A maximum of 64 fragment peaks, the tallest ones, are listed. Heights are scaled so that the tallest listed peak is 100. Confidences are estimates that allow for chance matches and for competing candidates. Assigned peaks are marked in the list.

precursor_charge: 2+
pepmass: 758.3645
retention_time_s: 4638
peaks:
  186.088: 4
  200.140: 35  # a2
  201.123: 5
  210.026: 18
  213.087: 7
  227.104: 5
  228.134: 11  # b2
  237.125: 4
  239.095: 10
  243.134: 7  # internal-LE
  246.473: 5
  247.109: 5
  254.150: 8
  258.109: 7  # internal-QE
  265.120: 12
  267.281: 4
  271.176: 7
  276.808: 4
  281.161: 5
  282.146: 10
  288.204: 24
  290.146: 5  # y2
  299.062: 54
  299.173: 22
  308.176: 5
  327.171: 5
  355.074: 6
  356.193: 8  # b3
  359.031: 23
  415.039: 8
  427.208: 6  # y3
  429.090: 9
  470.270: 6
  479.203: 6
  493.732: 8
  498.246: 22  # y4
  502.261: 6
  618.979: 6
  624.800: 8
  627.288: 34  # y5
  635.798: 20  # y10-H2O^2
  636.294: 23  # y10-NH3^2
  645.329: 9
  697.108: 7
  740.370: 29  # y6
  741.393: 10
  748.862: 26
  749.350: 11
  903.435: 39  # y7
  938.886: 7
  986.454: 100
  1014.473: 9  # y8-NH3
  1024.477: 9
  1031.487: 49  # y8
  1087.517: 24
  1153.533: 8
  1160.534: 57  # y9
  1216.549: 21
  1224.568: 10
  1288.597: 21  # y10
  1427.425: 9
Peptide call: NLQEQYLEAHDR
Confidence in the match: 99%
Chemical formula: C64H98N20O23
Monoisotopic mass: 1514.7114 Da
Precursor mass error: +2.0 ppm
Protein match: Nuclear autoantigenic sperm protein (NASP, P49321)
Species: Homo sapiens

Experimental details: The sample was sourced from Homo sapiens. Sample details: material: cell lysate tryptic digest; method: 1D RP UHPLC-MS/MS, 480 min gradient. Fragmentation was done with HCD.